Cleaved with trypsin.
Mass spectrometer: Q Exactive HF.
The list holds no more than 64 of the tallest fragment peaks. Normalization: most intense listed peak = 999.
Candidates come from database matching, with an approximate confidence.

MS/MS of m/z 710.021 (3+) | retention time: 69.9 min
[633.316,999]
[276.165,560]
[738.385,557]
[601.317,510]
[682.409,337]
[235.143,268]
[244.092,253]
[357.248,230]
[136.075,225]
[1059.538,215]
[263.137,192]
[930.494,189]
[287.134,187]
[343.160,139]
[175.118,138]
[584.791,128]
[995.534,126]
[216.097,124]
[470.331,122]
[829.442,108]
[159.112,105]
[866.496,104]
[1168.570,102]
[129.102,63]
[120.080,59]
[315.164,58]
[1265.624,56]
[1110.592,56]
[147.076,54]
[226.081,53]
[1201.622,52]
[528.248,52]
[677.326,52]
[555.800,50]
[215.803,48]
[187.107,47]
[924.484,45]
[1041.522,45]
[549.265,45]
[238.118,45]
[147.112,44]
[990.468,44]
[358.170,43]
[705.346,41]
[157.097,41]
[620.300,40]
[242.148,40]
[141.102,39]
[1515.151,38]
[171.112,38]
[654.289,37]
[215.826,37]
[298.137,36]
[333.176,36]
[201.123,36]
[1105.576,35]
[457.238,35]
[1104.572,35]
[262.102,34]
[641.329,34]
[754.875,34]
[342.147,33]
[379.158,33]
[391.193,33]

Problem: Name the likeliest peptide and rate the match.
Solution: VYSQAAVGSPPM(ox)SVPHLDTR
Probability correct: 99%
Alternative assignments: none found

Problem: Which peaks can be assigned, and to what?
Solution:
mz,ion
129.102,internal VG-CO
136.075,imm(Y)
157.097,internal VG
159.112,internal SV-CO
171.112,internal AV
175.118,y1+
187.107,internal SV
216.097,internal SQ
235.143,a2+
242.148,internal AAV
263.137,b2+
276.165,y2+
287.134,internal SQA
315.164,internal AVGS
342.147,internal PPM(ox)
358.170,internal SQAA
379.158,internal YSQ
391.193,y3+
528.248,internal PPM(ox)SV
549.265,b5+
584.791,y10++
601.317,y11-CH4SO++
620.300,b6+
633.316,y11++
641.329,y5+
705.346,y13++
738.385,y6+
754.875,y14++
924.484,y8+
1104.572,y10-CH4SO+
1105.576,y10-CH4SO+ iso1
1168.570,y10+
1201.622,y11-CH4SO+
1265.624,y11+

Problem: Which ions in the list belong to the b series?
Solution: b2, b5 and b6.

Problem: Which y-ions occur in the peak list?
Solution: y1, y2, y3, y5, y6, y8, y10, y11, y13 and y14.

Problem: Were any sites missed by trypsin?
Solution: The peptide contains none.

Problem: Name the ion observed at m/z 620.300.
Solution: The ion at m/z 620.300 is b6+, corresponding to the first 6 residues (VYSQAA), charge 1+.